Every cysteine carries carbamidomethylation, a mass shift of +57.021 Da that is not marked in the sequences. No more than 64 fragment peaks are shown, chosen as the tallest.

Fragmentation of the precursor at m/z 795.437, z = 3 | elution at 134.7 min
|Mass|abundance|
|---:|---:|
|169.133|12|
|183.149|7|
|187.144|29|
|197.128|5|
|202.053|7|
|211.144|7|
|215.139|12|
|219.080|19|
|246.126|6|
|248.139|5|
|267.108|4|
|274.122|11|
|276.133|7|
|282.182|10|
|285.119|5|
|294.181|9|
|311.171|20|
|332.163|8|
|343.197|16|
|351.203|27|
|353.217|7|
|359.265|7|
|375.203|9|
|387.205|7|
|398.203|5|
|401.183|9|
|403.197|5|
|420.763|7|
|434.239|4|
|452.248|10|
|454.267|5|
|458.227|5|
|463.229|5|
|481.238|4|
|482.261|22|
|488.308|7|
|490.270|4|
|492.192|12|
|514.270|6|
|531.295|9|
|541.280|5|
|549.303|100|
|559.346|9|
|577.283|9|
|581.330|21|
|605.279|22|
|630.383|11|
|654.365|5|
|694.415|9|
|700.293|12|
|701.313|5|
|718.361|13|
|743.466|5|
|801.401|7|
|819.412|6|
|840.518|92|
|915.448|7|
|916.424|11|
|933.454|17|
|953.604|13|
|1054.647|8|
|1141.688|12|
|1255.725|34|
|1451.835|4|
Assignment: AM[+15.9949]ICIITNPVNSTLPLAAEVLK (99%)
Explained intensity: 65% | Bonds covered: 17 of 21 | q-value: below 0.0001 | Protein match: Malate dehydrogenase, mitochondrial (MEDL_62807, A0A8S3V8Q7) | Position in protein: 140-161 | Taxon: Mytilus edulis
Fragment assignments: y8 (840.518); y12 (1255.725); IT-CO internal (187.144); b5 (605.279); PLAAE internal (482.261); PLAAEV internal (581.330); NPV internal (311.171); b2 (219.080); b8 (933.454); b6 (718.361); y9 (953.604); y11 (1141.688); PV-CO internal (169.133); IT internal (215.139); b4 (492.192); y6 (630.383); b8-NH3 (916.424); IC internal (274.122); PLA internal (282.182); y5 (559.346); a5 (577.283); y10 (1054.647); b3 (332.163); y8++ (420.763); LP-CO internal (183.149); LP internal (211.144); PLAA internal (353.217); y3 (359.265); b7-H2O (801.401); y4 (488.308); ICI internal (387.205); b8-H2O (915.448); b7 (819.412); IC-CO internal (246.126); y7 (743.466); PV internal (197.128); PVNS internal (398.203); b5-CH4SO (541.280); b6-CH4SO (654.365); y14 (1451.835)

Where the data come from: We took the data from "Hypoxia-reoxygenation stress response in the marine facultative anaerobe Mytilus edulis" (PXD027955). Taxon: Mytilus edulis. Recorded for this sample: material: digestive gland mitochondria; extract: phosphoprotein enrichment; treatment: hypoxia-reoxygenation (10 min anoxia, 15 min reoxygenation). The protease here was trypsin. What were the spectra measured on? Q Exactive.